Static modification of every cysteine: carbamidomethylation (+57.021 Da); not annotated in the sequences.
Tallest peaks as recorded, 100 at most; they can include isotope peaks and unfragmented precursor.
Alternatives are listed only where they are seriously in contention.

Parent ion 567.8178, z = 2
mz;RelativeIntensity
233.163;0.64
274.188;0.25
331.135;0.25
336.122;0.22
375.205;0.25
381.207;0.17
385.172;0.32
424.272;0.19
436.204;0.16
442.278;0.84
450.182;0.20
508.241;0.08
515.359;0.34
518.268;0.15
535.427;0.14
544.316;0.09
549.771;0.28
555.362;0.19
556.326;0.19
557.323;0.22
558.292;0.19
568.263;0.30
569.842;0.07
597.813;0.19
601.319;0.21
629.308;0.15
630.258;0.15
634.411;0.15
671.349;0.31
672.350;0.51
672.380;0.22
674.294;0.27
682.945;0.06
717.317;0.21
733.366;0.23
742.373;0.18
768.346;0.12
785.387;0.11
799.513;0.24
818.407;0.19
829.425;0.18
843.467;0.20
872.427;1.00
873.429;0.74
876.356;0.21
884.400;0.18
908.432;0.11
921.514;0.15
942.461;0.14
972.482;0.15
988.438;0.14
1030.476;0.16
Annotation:
515.36: y4
799.51: y7 +VAN
336.12: b3 +YGD
733.37: b7
First choice: YGDVANLVRK
ID confidence: 90%
Alternatives: n/a
Chemical formula: C50H83N15O15
Precursor error: +1.5 ppm
Matched intensity: 8%
Bonds covered: 3 of 9
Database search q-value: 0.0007
Protein match: Dps family protein (BruAb1_2123, Q57AB5)
Residues: 117-126
Organism: Brucella abortus
Further peaks fit a co-eluting peptide: LFSNDNPAVR (2+), giving y2 274.19, y4 442.28, y6 671.35, y7 785.39, y8 872.43

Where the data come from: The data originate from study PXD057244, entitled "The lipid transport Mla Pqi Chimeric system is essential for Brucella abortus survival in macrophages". The sample material stems from Brucella abortus. Digest: trypsin. Spectrometer: timsTOF Pro.